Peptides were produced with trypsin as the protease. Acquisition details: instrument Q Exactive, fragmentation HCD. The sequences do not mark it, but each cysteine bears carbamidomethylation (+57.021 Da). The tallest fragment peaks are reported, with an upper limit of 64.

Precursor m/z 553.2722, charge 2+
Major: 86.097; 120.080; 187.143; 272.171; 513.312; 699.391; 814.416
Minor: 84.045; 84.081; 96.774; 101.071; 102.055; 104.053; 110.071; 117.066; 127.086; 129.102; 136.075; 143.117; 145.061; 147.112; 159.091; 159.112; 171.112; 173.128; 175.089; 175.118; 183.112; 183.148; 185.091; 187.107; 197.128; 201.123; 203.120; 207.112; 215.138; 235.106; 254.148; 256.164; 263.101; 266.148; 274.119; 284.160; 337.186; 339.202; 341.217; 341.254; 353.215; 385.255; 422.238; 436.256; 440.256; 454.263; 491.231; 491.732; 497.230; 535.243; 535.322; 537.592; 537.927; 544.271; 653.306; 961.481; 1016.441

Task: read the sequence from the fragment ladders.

The precursor m/z of 553.2722 at charge 2+ translates to a neutral mass of 1104.530 Da.

Reading the y ions from the C-terminus, with water plus a proton (19.018) as the start:
y1 175.118: +156.100 = R
y2 272.171: +97.053 = P
y3 385.255: +113.084 = L/I
y4 513.312: +128.057 = Q
y5 699.391: +186.079 = W
y6 814.416: +115.025 = D
y7 961.481: +147.065 = F
Gap between the last y ion and the whole peptide (MH+): 144.06 = a gap, perhaps G + S

Result: [gap 144.06]FDWQLPR, incomplete where a mass is shown. Each L may be isoleucine.

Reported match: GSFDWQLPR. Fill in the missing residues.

144.06 = GS (calculated 144.053)
Its calculated mass is 1104.535 Da, and the precursor gives 1104.530.

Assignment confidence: 99%
Fragment matches: 84.05 imm. Q-NH3; 86.10 imm. L/I; 101.07 imm. Q; 117.07 a2+; 120.08 imm. F; 145.06 b2+; 159.09 imm. W; 175.12 y1+; 207.11 int. SF-CO; 235.11 int. SF; 263.10 int. FD; 272.17 y2+; 274.12 b3-H2O+; 339.20 int. QLP; 385.26 y3+; 513.31 y4+; 544.27 precursor-H2O++; 699.39 y5+; 814.42 y6+; 961.48 y7+